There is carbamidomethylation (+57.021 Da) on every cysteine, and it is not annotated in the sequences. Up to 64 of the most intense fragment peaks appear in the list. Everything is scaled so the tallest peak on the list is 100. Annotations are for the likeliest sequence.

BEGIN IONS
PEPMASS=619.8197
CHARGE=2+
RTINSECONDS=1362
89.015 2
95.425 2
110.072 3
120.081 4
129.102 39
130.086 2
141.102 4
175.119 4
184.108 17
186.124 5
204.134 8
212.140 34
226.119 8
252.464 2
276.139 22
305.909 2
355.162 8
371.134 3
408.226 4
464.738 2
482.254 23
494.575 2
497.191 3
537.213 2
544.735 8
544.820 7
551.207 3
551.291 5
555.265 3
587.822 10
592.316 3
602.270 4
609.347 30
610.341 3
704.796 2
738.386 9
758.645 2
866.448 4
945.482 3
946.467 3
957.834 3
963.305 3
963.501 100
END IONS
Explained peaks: y8 = 963.501 | b2-CH4SO = 212.140 | y5 = 609.347 | y8^2 = 482.254 | b2 = 276.139 | p-CH4SO^2 = 587.822 | y6 = 738.386 | internal PQE = 355.162 | internal PQ = 226.119 | y7 = 866.448 | y1 = 175.119 | y8-NH3 = 946.467 | y5-NH3 = 592.316 | immonium H = 110.072 | y8-H2O = 945.482
Peptide: M[Oxidation]KPQEPIHSR 99%
Modifications: oxidation on M1; Molecular formula: C52H87N17O16S; Calculated mass: 1237.6237 Da; Precursor error: +0.9 ppm; Share of listed intensity explained: 64%; Measured neutral mass: 1237.625 Da

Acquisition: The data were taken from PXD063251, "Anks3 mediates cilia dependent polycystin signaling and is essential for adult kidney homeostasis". The origin of the sample is Mus musculus. Experimental condition: strain: Pkd1 flox/flox; Pax8rtTA; TetOCre; material: primary kidney cell culture; extract: anti-Anks3 immunoprecipitate, 75 kDa gel band. Enzymatic digestion was performed using trypsin. The spectra were recorded on Q Exactive Plus.